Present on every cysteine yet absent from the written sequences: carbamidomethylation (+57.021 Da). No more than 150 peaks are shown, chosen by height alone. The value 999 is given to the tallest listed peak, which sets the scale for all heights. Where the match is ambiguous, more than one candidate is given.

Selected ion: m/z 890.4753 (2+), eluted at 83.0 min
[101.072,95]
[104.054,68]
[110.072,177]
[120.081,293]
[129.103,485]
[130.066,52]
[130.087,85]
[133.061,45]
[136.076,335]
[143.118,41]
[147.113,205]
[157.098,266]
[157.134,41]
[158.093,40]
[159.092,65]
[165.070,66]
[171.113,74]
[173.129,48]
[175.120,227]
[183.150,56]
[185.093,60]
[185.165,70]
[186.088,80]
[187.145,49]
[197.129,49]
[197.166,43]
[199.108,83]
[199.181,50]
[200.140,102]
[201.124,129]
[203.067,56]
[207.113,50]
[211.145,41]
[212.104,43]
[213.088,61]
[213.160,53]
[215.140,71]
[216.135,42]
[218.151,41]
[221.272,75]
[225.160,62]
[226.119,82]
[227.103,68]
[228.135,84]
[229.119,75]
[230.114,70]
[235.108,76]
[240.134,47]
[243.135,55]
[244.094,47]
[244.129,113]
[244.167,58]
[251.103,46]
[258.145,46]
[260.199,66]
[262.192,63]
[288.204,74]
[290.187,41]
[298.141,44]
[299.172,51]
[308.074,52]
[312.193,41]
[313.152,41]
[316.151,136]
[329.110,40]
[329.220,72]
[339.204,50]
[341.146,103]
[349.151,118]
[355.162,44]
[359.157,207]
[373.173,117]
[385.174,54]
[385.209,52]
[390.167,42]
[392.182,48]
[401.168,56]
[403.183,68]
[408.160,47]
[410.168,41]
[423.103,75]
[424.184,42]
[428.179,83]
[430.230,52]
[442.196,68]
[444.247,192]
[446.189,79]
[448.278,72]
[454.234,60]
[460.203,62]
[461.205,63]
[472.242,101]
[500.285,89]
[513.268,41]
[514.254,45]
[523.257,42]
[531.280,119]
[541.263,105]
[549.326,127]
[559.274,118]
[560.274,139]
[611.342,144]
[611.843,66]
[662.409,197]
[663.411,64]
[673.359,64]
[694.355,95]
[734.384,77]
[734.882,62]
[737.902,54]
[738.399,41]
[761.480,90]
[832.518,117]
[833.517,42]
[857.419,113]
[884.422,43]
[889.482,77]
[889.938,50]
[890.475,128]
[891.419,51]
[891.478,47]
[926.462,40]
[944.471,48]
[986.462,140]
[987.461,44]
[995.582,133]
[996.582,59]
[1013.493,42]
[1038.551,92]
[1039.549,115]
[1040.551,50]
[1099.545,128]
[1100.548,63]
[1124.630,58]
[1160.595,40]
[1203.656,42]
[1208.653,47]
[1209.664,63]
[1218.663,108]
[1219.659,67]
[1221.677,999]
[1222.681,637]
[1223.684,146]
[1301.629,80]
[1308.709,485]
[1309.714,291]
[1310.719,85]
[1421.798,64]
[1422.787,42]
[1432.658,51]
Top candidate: GVSDLSPEYAVLTSTIK
Match probability: 99%
Also possible: nothing close
Monoisotopic mass: 1778.9302 Da; Protein match: Interferon regulatory factor 2 (IRF2, P14316); Precursor neutral mass: 1778.936 Da
Fragment ions:
  129.10 a2+
  130.09 y1-NH3+
  136.08 imm Y
  143.12 int(AV-CO)
  147.11 y1+
  157.10 b2+
  171.11 int(AV)
  173.13 int(LS-CO)
  185.09 int(SP)
  185.17 int(VL-CO)
  187.15 int(LT-CO)
  197.13 int(LT-H2O)
  199.11 int(PE-CO)
  201.12 int(LS)
  203.07 int(SD)
  213.16 int(VL)
  215.14 int(LT)
  216.14 a3+
  226.12 b3-H2O+
  227.10 int(PE)
  229.12 int(DL)
  244.13 b3+
  260.20 y2+
  298.14 int(SDL-H2O)
  316.15 int(SDL)
  341.15 b4-H2O+
  359.16 b4+
  390.17 int(PEY)
  403.18 int(SDLS)
  444.25 a5+
  448.28 y4+
  454.23 b5-H2O+
  461.21 int(PEYA)
  472.24 b5+
  531.28 a6+
  541.26 b6-H2O+
  549.33 y5+
  559.27 b6+
  560.27 int(PEYAV)
  611.34 y11++
  611.84 y11++ isotope
  662.41 y6+
  663.41 y6+ isotope
  673.36 int(PEYAVL)
  761.48 y7+
  832.52 y8+
  833.52 y8+ isotope
  890.48 precursor++
  995.58 y9+
  996.58 y9+ isotope
  1124.63 y10+
  1203.66 y11-H2O+
  1221.68 y11+
  1222.68 y11+ isotope
  1223.68 y11+ 2nd isotope
  1308.71 y12+
  1309.71 y12+ isotope
  1310.72 y12+ 2nd isotope
  1421.80 y13+
Probably co-isolated: YANM(+15.99)WLEYYNLER/2 at m/z 890.90, with y1+ 175.12, b2+ 235.11, b3+ 349.15, y5+ 694.36, y6+ 857.42, y7+ 986.46, y8+ 1099.55, y10+ 1432.66

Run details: Origin (species): Homo sapiens. Sample conditions: material: bladder tissue; method: LC-MS/MS, Q Exactive HF. Fragmentation mode: HCD.